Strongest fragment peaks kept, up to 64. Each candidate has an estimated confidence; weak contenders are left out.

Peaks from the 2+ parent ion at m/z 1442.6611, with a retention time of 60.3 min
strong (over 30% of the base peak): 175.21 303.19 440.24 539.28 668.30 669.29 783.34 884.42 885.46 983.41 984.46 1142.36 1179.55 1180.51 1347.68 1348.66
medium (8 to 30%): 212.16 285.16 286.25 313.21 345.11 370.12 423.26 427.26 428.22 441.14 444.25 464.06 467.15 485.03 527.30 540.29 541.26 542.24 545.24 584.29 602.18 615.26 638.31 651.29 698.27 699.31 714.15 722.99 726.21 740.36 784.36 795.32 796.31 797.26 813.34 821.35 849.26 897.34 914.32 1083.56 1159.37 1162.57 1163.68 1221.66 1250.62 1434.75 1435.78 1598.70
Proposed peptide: VGN[Deamidated]GDTGPNTGGMGAYSPAPVVTDEVHQR (0.90)
Theoretical neutral mass: 2883.3093 Da | Precursor mass error: -0.6 ppm | Share of listed intensity explained: 79% | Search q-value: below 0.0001 | Observed mass: 2883.308 Da
Matched peaks:
  175.21 y1
  285.16 y2-H2O
  303.19 y2
  423.26 y3-NH3
  427.26 b5-NH3
  440.24 y3
  441.14 y3 isotope
  444.25 b5
  527.30 b6-H2O
  539.28 y4
  540.29 y4 isotope
  545.24 b6
  584.29 b7-H2O
  602.18 b7
  651.29 y5-NH3
  668.30 y5
  669.29 y5 isotope
  699.31 b8
  783.34 y6
  784.36 y6 isotope
  795.32 b9-H2O
  796.31 b9-NH3
  813.34 b9
  884.42 y7
  885.46 y7 isotope
  897.34 b10-NH3
  914.32 b10
  983.41 y8
  1142.36 y22^2+ or b13-NH3
  1159.37 b13
  1162.57 y10-NH3
  1163.68 y10-NH3 isotope
  1179.55 y10
  1180.51 y10 isotope
  1250.62 y11
  1347.68 y12
  1348.66 y12 isotope
  1434.75 y13
  1435.78 y13 isotope

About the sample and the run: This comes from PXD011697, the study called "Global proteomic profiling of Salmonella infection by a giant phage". This one is from Salmonella phage SPN3US. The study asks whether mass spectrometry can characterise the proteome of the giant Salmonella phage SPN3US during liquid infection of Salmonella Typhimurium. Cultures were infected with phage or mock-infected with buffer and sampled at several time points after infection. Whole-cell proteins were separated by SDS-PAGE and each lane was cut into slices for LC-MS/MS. Conditions of this sample: material: cells; medium: M9CA medium with glucose. Cleavage enzyme: trypsin. The mass spectrometer used for acquisition was Orbitrap Fusion Lumos. The fragment scans are low resolution (about ±0.5 m/z).